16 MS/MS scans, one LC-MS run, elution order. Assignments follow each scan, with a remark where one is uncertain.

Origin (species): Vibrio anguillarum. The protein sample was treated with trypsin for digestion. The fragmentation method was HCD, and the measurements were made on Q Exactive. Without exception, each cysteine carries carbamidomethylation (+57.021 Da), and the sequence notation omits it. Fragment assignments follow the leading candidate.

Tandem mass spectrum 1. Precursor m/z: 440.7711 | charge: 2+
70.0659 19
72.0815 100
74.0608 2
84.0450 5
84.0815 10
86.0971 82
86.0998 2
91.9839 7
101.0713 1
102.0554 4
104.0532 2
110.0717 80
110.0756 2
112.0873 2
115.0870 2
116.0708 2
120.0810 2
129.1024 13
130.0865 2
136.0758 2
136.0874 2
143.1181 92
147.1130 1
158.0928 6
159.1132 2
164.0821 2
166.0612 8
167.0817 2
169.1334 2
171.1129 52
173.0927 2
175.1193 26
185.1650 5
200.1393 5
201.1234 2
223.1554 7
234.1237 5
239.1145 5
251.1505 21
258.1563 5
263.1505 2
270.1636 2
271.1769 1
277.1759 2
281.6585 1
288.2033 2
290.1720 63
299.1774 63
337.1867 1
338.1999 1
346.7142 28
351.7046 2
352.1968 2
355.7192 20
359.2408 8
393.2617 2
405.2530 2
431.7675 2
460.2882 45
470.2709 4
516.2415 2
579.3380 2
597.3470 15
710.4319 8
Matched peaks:
m/z 175.1193: y1
m/z 288.2033: y2
m/z 359.2408: y3
m/z 460.2882: y4
m/z 597.3470: y5
m/z 299.1774: y5²⁺
m/z 710.4319: y6
m/z 355.7192: y6²⁺
m/z 405.2530: y7²⁺
m/z 171.1129: b2
m/z 158.0928: y1-NH3
m/z 271.1769: y2-NH3
m/z 579.3380: y5-H2O
m/z 290.1720: y5-H2O²⁺
m/z 346.7142: y6-H2O²⁺
m/z 143.1181: a2
m/z 431.7675: p-H2O²⁺
m/z 173.0927: TA internal
m/z 223.1554: LH-CO internal
m/z 239.1145: HT internal
m/z 251.1505: LH internal
m/z 352.1968: LHT internal
m/z 72.0815: imm(V)
m/z 74.0608: imm(T)
m/z 86.0971: imm(L/I)
m/z 110.0717: imm(H)
m/z 112.0873: imm(R-NH3)
Proposed sequence: AVLHTALR, 95%
Modified residues: none
Chemical formula: C39H69N13O10
Backbone bonds with an ion: 7 of 7
Protein's organism: Vibrio anguillarum

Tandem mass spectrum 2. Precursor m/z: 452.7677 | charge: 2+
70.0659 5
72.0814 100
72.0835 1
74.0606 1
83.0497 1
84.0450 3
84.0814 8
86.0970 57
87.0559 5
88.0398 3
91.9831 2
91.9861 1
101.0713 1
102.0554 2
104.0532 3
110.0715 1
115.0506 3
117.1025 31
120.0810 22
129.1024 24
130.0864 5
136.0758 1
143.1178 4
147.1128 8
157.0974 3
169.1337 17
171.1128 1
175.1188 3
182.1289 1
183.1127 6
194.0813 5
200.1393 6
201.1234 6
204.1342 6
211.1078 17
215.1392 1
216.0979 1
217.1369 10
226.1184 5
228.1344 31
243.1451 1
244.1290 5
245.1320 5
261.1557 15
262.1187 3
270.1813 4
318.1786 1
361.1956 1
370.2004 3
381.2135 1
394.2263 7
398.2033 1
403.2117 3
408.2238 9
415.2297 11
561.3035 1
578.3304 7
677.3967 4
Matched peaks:
m/z 147.1128: y1
m/z 261.1557: y2
m/z 408.2238: y3
m/z 578.3304: y5
m/z 677.3967: y6
m/z 228.1344: b2
m/z 129.1024: y1-H2O
m/z 130.0864: y1-NH3
m/z 243.1451: y2-H2O
m/z 244.1290: y2-NH3
m/z 561.3035: y5-NH3
m/z 211.1078: b2-NH3
m/z 200.1393: a2
m/z 143.1178: GL-CO internal
m/z 157.0974: VG internal
m/z 171.1128: GL internal
m/z 262.1187: FN internal
m/z 270.1813: VGL internal
m/z 318.1786: GLF internal
m/z 72.0814: imm(V)
m/z 84.0450: imm(Q-NH3)
m/z 84.0814: imm(K-NH3)
m/z 86.0970: imm(L/I)
m/z 87.0559: imm(N)
m/z 101.0713: imm(Q)
m/z 120.0810: imm(F)
Proposed sequence: VQVGLFNK, 85%; or another sequence or form, 15%
Modified residues: none
Chemical formula: C42H69N11O11
Backbone bonds with an ion: 5 of 7

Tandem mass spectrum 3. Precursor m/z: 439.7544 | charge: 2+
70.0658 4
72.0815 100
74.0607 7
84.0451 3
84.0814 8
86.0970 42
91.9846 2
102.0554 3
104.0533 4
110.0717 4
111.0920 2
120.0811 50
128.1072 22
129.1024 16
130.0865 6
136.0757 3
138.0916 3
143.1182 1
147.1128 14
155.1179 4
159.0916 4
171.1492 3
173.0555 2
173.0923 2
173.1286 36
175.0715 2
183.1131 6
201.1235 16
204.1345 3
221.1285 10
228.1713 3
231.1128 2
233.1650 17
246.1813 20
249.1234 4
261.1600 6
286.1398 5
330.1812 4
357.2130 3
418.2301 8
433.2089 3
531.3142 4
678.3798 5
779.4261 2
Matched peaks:
m/z 147.1128: y1
m/z 246.1813: y2
m/z 418.2301: y4
m/z 531.3142: y5
m/z 678.3798: y6
m/z 779.4261: y7
m/z 201.1235: b2
m/z 129.1024: y1-H2O
m/z 130.0865: y1-NH3
m/z 228.1713: y2-H2O
m/z 183.1131: b2-H2O
m/z 330.1812: b3-H2O
m/z 173.1286: a2
m/z 173.0555: GD internal
m/z 221.1285: TF-CO internal
m/z 231.1128: TF-H2O internal
m/z 233.1650: FL-CO internal
m/z 249.1234: TF internal
m/z 261.1600: FL internal
m/z 286.1398: LGD internal
m/z 433.2089: FLGD internal
m/z 72.0815: imm(V)
m/z 74.0607: imm(T)
m/z 84.0814: imm(K-NH3)
m/z 86.0970: imm(L/I)
m/z 120.0811: imm(F)
Proposed sequence: VTFLGDVK, 95%
Modified residues: none
Chemical formula: C41H67N9O12
Backbone bonds with an ion: 6 of 7
Protein's organism: Vibrio anguillarum

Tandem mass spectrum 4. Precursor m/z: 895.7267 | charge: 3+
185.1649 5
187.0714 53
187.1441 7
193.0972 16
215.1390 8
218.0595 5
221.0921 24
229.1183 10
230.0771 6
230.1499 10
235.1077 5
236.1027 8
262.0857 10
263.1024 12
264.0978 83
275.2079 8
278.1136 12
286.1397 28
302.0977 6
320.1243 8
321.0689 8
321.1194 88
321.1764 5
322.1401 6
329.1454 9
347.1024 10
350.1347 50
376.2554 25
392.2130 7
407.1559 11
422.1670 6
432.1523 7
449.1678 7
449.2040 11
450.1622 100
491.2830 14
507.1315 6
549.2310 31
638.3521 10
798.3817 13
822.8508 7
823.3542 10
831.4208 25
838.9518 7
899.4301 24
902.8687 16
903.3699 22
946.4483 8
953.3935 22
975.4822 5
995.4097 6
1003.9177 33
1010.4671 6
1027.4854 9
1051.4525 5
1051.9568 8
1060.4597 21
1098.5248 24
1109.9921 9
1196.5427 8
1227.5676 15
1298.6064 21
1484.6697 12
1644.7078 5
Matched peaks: none made
Proposed sequence: no reliable match

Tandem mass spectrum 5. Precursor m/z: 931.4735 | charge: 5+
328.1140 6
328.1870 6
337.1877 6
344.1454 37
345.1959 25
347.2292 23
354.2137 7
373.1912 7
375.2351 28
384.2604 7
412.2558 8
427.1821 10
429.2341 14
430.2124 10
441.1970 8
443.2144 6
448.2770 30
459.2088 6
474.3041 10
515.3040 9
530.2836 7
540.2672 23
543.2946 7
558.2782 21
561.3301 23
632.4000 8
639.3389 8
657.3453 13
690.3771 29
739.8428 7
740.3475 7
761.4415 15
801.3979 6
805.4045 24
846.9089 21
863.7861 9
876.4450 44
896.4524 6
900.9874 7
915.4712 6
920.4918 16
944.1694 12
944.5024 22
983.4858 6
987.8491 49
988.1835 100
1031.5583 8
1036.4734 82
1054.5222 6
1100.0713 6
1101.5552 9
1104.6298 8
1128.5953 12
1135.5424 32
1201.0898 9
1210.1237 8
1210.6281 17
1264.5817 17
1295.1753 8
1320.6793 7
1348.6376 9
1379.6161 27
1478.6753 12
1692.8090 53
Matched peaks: none made
Proposed sequence: unassigned

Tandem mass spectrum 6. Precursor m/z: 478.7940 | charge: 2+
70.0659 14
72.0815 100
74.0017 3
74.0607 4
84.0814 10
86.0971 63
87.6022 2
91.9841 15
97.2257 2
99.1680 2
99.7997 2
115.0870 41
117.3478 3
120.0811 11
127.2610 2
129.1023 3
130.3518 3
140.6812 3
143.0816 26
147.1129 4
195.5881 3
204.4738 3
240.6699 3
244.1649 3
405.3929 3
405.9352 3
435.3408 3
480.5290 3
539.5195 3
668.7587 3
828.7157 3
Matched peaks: none made
Proposed sequence: not identified

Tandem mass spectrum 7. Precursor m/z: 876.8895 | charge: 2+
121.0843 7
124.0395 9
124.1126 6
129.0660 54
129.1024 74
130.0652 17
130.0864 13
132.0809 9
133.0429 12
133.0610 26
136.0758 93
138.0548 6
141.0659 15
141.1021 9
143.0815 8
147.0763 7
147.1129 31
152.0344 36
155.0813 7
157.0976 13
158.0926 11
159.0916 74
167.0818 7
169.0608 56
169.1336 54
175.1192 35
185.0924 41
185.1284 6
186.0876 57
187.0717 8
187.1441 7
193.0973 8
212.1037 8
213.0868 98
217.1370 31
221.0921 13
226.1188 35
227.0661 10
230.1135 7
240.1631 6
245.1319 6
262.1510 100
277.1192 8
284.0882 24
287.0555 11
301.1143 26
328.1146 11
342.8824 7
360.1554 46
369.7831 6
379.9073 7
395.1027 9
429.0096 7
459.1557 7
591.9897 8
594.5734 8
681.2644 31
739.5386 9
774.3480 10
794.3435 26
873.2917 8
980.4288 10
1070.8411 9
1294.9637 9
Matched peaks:
m/z 175.1192: y1
m/z 262.1510: y2
m/z 681.2644: y6
m/z 794.3435: y7
m/z 980.4288: y8
m/z 186.0876: b2
m/z 301.1143: b3
m/z 360.1554: y3-NH3
m/z 169.0608: b2-NH3
m/z 284.0882: b3-NH3
m/z 158.0926: a2
m/z 328.1146: DPD internal
m/z 133.0429: imm(C(cam))
m/z 159.0916: imm(W)
Proposed sequence: GQDPDFLWIGCSDSR, 90%
Modified residues: only the fixed ones
Chemical formula: C75H109N21O26S
Backbone bonds with an ion: 7 of 14

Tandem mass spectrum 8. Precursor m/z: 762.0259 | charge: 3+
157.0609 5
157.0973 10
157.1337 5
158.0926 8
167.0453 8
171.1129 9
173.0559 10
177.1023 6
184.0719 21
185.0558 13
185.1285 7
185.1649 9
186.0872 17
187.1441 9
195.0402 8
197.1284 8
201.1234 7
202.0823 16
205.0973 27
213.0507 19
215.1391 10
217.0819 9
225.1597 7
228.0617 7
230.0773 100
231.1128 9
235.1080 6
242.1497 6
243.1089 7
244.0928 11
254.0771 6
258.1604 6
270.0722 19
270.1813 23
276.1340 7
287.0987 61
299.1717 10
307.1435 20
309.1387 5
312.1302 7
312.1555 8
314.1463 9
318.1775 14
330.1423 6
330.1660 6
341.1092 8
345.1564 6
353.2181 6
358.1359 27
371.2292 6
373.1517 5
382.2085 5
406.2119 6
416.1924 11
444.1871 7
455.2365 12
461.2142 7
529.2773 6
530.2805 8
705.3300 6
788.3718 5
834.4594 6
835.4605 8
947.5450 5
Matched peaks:
m/z 318.1775: y3
m/z 455.2365: y4
m/z 705.3300: y6
m/z 230.0773: b2
m/z 287.0987: b3
m/z 358.1359: b4
m/z 788.3718: y7-CH4SO
m/z 213.0507: b2-NH3
m/z 270.0722: b3-NH3
m/z 341.1092: b4-NH3
m/z 202.0823: a2
m/z 330.1423: a4
m/z 242.1497: GAL internal
m/z 244.0928: DGA internal
m/z 270.1813: LGV internal
m/z 299.1717: GALG internal
m/z 312.1555: ITD-H2O internal
m/z 330.1660: ITD internal
m/z 371.2292: GVIT internal
Proposed sequence: NDGALGVITDFTDIM(+15.99)SYHGNK, 90%
Modified residues: oxidation on M15
Chemical formula: C98H150N26O35S
Backbone bonds with an ion: 6 of 20
Protein's organism: Vibrio anguillarum

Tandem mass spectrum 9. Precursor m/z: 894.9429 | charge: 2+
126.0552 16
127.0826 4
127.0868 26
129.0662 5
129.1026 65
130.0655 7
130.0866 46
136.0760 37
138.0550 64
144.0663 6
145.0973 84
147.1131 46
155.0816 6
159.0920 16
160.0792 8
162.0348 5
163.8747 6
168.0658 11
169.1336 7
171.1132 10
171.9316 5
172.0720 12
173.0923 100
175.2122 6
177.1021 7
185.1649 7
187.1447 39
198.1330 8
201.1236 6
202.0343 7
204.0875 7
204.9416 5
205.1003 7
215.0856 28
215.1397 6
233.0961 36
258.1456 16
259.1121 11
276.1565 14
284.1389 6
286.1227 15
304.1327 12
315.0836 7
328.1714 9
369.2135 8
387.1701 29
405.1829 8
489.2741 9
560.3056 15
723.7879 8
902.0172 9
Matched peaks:
m/z 147.1131: y1
m/z 276.1565: y2
m/z 560.3056: y5
m/z 173.0923: b2
m/z 304.1327: b3
m/z 405.1829: b4
m/z 129.1026: y1-H2O
m/z 130.0866: y1-NH3
m/z 258.1456: y2-H2O
m/z 155.0816: b2-H2O
m/z 286.1227: b3-H2O
m/z 387.1701: b4-H2O
m/z 145.0973: a2
m/z 172.0720: NG internal
m/z 187.1447: TI-CO internal
m/z 205.1003: MT-CO internal
m/z 215.0856: MT-H2O internal
m/z 215.1397: TI internal
m/z 233.0961: MT internal
m/z 284.1389: PW internal
m/z 159.0920: imm(W)
Proposed sequence: TAMTINGPWAWGNIEK, 90%
Modified residues: none
Chemical formula: C81H121N21O23S
Backbone bonds with an ion: 6 of 15
Protein's organism: Vibrio anguillarum

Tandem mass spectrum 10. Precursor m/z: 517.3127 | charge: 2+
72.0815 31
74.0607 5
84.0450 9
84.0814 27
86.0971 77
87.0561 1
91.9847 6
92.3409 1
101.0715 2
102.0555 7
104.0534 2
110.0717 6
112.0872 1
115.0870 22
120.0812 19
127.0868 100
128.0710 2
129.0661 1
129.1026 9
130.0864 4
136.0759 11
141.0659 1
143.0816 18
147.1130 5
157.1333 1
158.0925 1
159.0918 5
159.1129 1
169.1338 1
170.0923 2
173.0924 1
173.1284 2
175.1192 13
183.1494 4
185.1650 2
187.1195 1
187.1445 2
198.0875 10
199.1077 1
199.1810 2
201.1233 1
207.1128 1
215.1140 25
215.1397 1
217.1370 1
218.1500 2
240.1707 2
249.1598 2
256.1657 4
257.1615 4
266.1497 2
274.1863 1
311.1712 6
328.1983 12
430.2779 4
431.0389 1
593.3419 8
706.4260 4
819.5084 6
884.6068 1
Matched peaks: none made
Proposed sequence: unknown

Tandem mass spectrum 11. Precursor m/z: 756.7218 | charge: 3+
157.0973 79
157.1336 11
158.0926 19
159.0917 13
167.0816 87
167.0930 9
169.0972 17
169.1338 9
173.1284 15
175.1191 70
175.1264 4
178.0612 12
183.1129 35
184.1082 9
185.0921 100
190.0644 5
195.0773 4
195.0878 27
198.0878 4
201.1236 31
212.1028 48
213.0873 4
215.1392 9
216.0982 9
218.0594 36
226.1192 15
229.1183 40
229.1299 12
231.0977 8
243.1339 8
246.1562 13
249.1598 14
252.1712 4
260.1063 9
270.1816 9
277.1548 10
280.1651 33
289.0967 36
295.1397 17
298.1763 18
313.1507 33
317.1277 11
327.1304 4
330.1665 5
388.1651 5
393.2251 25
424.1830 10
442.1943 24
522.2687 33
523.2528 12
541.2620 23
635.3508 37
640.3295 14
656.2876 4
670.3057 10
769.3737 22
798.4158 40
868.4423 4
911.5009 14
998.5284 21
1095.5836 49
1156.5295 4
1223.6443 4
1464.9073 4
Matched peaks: none made
Proposed sequence: no reliable match

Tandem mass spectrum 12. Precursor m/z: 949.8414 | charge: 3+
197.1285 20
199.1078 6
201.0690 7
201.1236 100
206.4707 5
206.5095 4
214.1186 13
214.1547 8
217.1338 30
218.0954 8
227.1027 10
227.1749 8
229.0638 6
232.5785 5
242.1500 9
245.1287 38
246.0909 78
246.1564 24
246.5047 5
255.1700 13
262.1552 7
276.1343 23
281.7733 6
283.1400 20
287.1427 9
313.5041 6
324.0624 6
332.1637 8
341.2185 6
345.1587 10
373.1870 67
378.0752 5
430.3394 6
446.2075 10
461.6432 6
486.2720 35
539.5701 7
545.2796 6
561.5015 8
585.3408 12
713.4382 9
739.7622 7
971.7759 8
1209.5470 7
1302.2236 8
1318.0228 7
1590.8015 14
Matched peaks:
m/z 246.1564: y2
m/z 1590.8015: y14
m/z 201.1236: b2
m/z 332.1637: b3
m/z 446.2075: b4
m/z 545.2796: b5
m/z 341.2185: QLV internal
m/z 345.1587: MNV internal
m/z 373.1870: PFQ internal
m/z 486.2720: PFQL internal
m/z 585.3408: PFQLV internal
m/z 713.4382: PFQLVK internal
Proposed sequence: SLMNVPFQLVKPELDSTFLELAEAR, 75%; or another sequence or form, 25%

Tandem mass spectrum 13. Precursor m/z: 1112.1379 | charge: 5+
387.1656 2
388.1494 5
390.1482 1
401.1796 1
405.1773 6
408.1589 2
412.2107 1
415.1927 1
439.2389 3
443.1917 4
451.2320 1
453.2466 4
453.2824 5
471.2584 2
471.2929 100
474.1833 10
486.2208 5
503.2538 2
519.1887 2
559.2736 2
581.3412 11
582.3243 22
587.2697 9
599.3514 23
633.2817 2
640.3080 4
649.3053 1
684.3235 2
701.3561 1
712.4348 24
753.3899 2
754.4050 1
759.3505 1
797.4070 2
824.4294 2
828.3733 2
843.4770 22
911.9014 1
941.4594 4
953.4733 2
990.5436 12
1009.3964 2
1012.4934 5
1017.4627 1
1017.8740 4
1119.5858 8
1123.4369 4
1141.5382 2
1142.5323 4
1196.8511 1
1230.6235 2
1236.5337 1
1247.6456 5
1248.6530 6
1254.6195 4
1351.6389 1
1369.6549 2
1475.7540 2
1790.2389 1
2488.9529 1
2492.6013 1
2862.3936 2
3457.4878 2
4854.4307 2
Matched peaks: none made
Proposed sequence: no confident match

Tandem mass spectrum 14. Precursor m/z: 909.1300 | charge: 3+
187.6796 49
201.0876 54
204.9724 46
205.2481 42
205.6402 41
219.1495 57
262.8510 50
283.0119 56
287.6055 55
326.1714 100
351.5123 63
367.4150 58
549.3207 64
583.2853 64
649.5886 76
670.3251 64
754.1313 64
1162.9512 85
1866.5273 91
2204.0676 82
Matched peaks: none made
Proposed sequence: no reliable match

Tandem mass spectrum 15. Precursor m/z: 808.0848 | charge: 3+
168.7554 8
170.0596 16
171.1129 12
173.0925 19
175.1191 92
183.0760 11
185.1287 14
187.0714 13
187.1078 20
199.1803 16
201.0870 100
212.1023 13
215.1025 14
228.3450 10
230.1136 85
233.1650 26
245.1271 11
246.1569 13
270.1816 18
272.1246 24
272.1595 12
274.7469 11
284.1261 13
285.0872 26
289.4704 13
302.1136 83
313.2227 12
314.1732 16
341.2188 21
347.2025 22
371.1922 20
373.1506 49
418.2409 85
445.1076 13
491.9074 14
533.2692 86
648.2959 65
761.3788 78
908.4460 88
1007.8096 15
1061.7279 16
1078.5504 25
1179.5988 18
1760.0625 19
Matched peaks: none made
Proposed sequence: no confident match

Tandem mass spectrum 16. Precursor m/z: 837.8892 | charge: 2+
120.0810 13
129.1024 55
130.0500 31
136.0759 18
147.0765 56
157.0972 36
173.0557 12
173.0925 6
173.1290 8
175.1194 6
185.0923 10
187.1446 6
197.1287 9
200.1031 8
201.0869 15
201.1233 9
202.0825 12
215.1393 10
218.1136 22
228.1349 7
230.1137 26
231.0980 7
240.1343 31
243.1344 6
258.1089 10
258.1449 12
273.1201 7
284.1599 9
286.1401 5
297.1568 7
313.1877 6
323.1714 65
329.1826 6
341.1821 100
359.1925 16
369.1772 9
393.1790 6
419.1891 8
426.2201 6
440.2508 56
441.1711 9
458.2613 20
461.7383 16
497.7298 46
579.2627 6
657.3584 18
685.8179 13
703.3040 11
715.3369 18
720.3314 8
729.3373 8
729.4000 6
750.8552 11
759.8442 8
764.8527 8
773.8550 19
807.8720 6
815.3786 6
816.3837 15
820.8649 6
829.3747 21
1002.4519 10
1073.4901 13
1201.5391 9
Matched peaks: none made
Proposed sequence: no confident match